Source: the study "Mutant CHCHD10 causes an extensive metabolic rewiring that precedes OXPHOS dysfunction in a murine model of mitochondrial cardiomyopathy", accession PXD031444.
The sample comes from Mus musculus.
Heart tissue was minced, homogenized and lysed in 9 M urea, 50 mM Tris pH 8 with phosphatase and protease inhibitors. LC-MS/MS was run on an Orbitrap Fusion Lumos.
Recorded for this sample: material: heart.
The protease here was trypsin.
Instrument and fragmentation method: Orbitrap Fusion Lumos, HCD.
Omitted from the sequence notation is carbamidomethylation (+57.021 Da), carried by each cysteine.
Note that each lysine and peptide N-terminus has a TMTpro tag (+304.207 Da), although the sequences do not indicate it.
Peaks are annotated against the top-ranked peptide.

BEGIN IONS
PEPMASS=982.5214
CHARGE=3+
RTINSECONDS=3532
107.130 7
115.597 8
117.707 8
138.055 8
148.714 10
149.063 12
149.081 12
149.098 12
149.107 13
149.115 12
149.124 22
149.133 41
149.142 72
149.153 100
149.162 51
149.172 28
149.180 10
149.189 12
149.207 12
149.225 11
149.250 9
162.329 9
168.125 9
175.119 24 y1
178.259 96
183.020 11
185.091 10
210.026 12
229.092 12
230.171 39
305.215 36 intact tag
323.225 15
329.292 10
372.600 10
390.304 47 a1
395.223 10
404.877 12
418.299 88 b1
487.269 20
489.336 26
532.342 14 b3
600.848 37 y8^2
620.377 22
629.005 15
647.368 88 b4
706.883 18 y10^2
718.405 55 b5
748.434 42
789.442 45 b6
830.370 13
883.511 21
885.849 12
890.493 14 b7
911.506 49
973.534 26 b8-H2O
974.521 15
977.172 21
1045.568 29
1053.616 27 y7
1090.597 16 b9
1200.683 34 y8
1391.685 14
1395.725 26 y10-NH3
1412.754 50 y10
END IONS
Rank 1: IGGDAATTVNNNTPDFGFGGQKR
Match confidence: high, 99%
Elemental formula: C115[13C]14H203N33[15N]4O41; Error: +4.6 ppm; Cleavages seen: 11 of 22; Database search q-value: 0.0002; From protein: Far upstream element-binding protein 2 (Khsrp, Q3U0V1); Protein's organism: Mus musculus; Precursor neutral mass: 2944.542 Da